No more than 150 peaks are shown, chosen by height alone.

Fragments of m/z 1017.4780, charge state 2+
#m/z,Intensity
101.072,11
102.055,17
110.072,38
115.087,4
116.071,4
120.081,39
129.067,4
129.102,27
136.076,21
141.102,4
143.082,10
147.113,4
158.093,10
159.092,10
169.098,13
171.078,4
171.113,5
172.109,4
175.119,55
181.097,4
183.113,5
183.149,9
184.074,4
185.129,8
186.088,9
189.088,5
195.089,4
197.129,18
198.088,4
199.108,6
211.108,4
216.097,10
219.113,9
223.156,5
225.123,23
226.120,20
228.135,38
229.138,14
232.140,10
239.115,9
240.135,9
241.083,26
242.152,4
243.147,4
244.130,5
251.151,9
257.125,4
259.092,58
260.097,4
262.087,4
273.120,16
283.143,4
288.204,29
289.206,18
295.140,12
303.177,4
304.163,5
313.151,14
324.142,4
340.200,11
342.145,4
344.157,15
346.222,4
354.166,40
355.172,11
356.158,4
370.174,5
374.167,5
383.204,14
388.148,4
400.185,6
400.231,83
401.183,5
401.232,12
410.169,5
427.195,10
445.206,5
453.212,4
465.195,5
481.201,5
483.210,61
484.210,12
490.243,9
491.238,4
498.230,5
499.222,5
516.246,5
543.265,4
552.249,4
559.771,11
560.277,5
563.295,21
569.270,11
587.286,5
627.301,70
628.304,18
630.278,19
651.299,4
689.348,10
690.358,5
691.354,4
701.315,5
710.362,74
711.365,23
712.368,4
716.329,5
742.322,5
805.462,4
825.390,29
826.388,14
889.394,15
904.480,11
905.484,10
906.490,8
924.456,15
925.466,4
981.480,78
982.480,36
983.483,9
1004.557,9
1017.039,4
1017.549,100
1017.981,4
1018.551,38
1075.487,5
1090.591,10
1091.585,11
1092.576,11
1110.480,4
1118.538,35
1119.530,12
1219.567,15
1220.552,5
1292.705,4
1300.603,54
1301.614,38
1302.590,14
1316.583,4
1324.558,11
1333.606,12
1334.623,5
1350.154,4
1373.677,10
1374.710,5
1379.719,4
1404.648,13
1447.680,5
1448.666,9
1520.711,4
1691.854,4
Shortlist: {"[Gln->pyro-Glu]-QIEEFANTHGVDFYPAGR": "good, 90%"}
PTMs: cyclisation to pyroglutamate on the N-terminus
Monoisotopic mass: 2032.9279 Da
Precursor error: +6.7 ppm
Explained intensity: 50%
From protein: Homoaconitase, mitochondrial (lys-4, Q870W1)
Residues: 156-173
Species: Neurospora crassa
Measured neutral mass: 2032.941 Da
Fragment annotation:
m/z 400.231: y(4)
m/z 981.480: y(9)
m/z 710.362: y(6)
m/z 483.210: b(4)
m/z 259.092: int EE
m/z 175.119: y(1)
m/z 354.166: b(3)
m/z 120.081: imm F
m/z 110.072: imm H
m/z 982.480: y(9) iso1
m/z 1118.538: y(10)
m/z 825.390: y(7)
m/z 241.083: int EE-H2O
m/z 711.365: y(6) iso1
m/z 225.123: b(2)
m/z 136.076: imm Y
m/z 563.295: y(5)
m/z 226.120: int PAG
m/z 630.278: b(5)
m/z 197.129: a(2)
m/z 102.055: imm E
m/z 924.456: y(8)
m/z 826.388: y(7) iso1
m/z 383.204: y(4)-NH3
m/z 169.098: int PA
m/z 401.232: y(4) iso1
m/z 484.210: b(4) iso1
m/z 101.072: imm Q
m/z 355.172: b(3) iso1
m/z 559.771: y(10) 2+
m/z 232.140: y(2)
m/z 158.093: y(1)-NH3
m/z 216.097: int NT
m/z 239.115: int TH
m/z 186.088: int AN
m/z 219.113: int FA
m/z 983.483: y(9) iso2
m/z 701.315: b(6)
m/z 560.277: y(10) 2+ iso1
m/z 465.195: b(4)-H2O
m/z 260.097: int EE iso1
m/z 198.088: int NT-H2O
m/z 141.102: int PA-CO
m/z 303.177: y(3)
m/z 1110.480: b(10)
m/z 491.238: y(9) 2+
m/z 129.067: int AG
m/z 195.089: int HG
m/z 712.368: y(6) iso2
m/z 925.466: y(8) iso1

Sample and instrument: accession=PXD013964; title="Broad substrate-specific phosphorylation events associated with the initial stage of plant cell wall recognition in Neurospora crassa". Species: Neurospora crassa. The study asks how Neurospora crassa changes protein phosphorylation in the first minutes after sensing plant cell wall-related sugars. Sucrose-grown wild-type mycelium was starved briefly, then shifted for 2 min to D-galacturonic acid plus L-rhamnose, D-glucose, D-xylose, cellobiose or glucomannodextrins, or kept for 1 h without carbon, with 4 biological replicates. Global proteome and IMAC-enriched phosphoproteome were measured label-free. Conditions of this sample: strain: FGSC 2489; genotype: wild type; medium: Vogel's salts, pre-grown on 2% sucrose; treatment: D-galacturonic acid + L-rhamnose; dose: 1 mM each; time: 2 minute. Protein digestion was performed with trypsin. Recorded on Q Exactive.